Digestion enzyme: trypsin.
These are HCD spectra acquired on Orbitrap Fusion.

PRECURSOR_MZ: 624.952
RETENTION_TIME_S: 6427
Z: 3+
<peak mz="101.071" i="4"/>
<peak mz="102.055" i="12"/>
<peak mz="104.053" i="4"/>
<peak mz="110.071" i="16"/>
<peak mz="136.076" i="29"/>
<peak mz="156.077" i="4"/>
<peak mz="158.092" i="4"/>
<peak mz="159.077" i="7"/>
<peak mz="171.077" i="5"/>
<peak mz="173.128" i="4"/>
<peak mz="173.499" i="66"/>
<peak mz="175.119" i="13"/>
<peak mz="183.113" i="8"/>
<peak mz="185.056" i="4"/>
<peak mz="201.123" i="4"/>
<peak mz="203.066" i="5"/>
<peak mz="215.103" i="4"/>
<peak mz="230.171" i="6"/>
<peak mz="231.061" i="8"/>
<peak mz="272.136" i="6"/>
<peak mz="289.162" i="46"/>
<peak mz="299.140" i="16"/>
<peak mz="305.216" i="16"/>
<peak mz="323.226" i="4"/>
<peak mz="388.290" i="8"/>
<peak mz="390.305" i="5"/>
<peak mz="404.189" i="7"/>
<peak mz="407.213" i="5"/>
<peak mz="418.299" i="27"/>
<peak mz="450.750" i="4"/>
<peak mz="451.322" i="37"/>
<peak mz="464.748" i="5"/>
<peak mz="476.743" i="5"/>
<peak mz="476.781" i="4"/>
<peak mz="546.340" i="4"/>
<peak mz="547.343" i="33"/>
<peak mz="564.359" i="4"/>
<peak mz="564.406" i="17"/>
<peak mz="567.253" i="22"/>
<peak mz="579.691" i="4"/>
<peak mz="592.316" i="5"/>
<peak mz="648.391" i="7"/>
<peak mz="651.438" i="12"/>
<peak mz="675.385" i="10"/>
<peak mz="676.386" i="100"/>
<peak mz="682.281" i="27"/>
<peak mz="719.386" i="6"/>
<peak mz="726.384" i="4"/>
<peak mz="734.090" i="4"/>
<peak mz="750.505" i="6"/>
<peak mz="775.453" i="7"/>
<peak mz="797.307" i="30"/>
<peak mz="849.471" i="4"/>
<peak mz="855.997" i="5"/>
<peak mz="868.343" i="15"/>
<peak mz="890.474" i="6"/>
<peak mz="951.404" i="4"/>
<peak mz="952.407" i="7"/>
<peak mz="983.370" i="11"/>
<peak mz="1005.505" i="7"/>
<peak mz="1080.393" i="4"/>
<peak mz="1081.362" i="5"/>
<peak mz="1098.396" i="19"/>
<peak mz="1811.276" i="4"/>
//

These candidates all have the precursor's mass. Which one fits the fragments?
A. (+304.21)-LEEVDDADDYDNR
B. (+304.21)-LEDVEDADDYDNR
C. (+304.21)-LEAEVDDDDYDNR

A, i.e. (+304.21)-LEEVDDADDYDNR. Ion types: b and y; matched: 15 for A, 12 for B and 8 for C.

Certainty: 0.99
What each peak is: {"175.119": "y1", "289.162": "y2", "404.189": "y3", "567.253": "y4", "682.281": "y5", "797.307": "y6", "868.343": "y7", "983.370": "y8", "1098.396": "y9", "418.299": "b1", "547.343": "b2", "676.386": "b3", "775.453": "b4", "890.474": "b5", "1005.505": "b6", "158.092": "y1-NH3", "272.136": "y2-NH3", "1080.393": "y9-H2O", "1081.362": "y9-NH3", "390.305": "a1", "648.391": "a3", "203.066": "int. DD-CO", "215.103": "int. VD", "231.061": "int. DD", "102.055": "imm(E)", "136.076": "imm(Y)", "305.216": "tag ion"}